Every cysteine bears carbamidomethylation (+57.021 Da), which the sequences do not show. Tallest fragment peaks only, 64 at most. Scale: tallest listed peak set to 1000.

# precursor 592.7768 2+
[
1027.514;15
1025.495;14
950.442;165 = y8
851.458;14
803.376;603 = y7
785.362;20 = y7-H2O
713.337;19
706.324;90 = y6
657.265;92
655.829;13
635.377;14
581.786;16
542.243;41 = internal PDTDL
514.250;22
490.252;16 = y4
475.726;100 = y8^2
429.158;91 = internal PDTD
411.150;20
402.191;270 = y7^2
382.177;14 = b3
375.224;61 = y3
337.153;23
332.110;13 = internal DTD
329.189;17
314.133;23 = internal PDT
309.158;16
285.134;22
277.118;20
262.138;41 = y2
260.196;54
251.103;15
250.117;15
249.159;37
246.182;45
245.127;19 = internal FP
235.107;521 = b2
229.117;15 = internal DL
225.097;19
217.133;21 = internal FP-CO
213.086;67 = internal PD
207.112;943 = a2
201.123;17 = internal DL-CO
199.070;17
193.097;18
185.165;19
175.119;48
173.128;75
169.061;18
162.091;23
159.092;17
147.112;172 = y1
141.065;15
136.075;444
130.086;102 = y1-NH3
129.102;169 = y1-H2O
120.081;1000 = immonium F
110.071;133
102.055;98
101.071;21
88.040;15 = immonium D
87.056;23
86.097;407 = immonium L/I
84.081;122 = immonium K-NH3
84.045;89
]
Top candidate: SFFPDTDLDK [very high]
Elemental formula: C54H77N11O19
Calculated mass: 1183.5397 Da
Backbone bonds with an ion: 7 of 9
Protein match: Histone-lysine N-methyltransferase 2D (KMT2D, O14686)
Residues: 3405-3414
Protein's organism: Homo sapiens
Stretches of unproven order: S1-F2, D5-T6

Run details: The sample was sourced from Homo sapiens. Conditions of this sample: strain: K562; treatment: none (nuclear proteome); extract: nuclear extract, FASP digest; method: label-free, SAX fractionation; fraction: SAX pH 3. The peptide ions were fragmented by HCD.